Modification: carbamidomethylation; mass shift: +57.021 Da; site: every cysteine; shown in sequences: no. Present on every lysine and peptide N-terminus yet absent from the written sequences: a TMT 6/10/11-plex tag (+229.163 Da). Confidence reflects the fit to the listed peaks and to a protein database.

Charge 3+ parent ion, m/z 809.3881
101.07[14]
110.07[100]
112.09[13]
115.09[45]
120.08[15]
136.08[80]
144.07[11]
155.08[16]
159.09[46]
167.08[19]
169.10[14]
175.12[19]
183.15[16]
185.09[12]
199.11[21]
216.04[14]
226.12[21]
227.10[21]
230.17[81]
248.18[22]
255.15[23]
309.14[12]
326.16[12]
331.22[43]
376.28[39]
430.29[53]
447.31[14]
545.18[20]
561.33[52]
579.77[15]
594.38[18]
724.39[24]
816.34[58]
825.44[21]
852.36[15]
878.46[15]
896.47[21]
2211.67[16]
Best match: TVMYTAVGSEWRPFGY[Phospho]PR
How sure: 99%
Modifications: phosphorylation on Y16
Molecular formula: C106[13C]4H162N26[15N]O31PS
Calculated monoisotopic mass: 2425.1493 Da
Backbone bonds with an ion: 9 of 17
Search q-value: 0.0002
Protein: Mitochondrial chaperone BCS1 (BCS1L, Q9Y276)
Stretches of unproven order: V7-E10, W11-R12, P13-P17
Fragment annotation:
intact tag: 230.17
Imm-Y: 136.08
y6: 816.34
b2: 430.29
b3: 561.33
Imm-W: 159.09
b1: 331.22
b4: 724.39
y2-NH3: 255.15
b5: 825.44
b6: 896.47
internal PFGY[Phospho]: 545.18
y1: 175.12
b6-H2O: 878.46
y8++: 579.77
Imm-F: 120.08
Imm-Y(ph): 216.04
Imm-R-NH3: 112.09

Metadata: Derived from Homo sapiens. The sample: material: epithelial cells; health: HER2-positive breast cancer; extract: phosphotyrosine immunoprecipitation and IMAC phosphopeptide enrichment. The enzyme used for digestion was trypsin. Fragmentation was carried out by HCD, with Q Exactive as the instrument.